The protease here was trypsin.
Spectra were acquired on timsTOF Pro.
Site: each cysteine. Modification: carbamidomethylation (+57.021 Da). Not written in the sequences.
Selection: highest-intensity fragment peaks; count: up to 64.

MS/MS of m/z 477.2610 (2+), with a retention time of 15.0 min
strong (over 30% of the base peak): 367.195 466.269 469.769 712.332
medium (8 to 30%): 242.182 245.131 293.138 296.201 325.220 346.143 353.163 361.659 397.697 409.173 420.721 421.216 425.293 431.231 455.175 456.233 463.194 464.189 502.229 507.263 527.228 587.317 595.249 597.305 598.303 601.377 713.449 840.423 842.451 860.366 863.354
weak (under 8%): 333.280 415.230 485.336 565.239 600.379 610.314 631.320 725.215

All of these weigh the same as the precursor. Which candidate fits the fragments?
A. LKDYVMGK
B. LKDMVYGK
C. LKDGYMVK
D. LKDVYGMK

Answer: B
Matched b and y ions: 5 for A, 8 for B, 5 for C and 5 for D.

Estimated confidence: near certain
Peak labels: 242.182 [b2], 346.143 [DMV internal], 367.195 [y3], 420.721 [y7^2+], 466.269 [y4], 587.317 [b5], 597.305 [y5], 712.332 [y6], 840.423 [y7]